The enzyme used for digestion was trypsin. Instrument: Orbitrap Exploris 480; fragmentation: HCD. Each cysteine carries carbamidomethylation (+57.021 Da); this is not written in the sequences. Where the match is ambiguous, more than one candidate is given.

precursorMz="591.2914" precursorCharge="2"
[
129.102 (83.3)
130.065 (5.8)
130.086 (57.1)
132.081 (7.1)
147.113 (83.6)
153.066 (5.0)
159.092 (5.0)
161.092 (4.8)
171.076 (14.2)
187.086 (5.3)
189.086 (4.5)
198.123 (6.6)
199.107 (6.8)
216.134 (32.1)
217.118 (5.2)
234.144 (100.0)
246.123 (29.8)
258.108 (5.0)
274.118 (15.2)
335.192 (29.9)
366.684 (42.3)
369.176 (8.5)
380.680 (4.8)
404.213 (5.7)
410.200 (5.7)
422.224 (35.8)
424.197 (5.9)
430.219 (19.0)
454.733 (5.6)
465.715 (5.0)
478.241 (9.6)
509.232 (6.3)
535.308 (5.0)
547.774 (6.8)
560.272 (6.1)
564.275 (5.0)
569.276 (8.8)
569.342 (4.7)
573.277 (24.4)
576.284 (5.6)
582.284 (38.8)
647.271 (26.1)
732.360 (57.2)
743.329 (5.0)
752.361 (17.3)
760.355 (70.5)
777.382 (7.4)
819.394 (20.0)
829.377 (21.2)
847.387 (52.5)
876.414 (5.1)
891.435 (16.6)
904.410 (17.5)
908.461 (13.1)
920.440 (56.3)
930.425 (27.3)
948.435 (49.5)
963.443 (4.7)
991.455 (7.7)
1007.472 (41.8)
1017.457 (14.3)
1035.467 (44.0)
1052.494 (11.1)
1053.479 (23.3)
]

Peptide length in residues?
10 residues in total.

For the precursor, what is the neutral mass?
With 1.00728 as the proton mass, (m/z − 1.00728) × 2 = 1180.568 Da.

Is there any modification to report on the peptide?
No, none.

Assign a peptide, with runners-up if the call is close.
SWRCGISTSK
Reliability: firm, 99%

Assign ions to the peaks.
147.113 y(1) | 234.144 y(2) | 335.192 y(3) | 422.224 y(4) | 535.308 y(5) | 752.361 y(7) | 908.461 y(8) | 454.733 y(8) 2+ | 547.774 y(9) 2+ | 274.118 b(2) | 430.219 b(3) | 647.271 b(5) | 760.355 b(6) | 380.680 b(6) 2+ | 847.387 b(7) | 424.197 b(7) 2+ | 948.435 b(8) | 1035.467 b(9) | 129.102 y(1)-H2O | 130.086 y(1)-NH3 | 216.134 y(2)-H2O | 217.118 y(2)-NH3 | 404.213 y(4)-H2O | 891.435 y(8)-NH3 | 743.329 b(6)-NH3 | 829.377 b(7)-H2O | 930.425 b(8)-H2O | 465.715 b(8)-H2O 2+ | 1017.457 b(9)-H2O | 509.232 b(9)-H2O 2+ | 246.123 a(2) | 732.360 a(6) | 819.394 a(7) | 920.440 a(8) | 1007.472 a(9) | 582.284 p-H2O 2+ | 161.092 internal ST-CO | 171.076 internal ST-H2O | 189.086 internal ST | 159.092 imm. W

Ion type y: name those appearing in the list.
y1, y2, y3, y4, y5, y7, y8 and y9.

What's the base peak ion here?
The annotation at m/z 234.144 is y(2), which stands for the last 2 residues (SK), charge 1+.

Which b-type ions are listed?
b2, b3, b5, b6, b7, b8 and b9.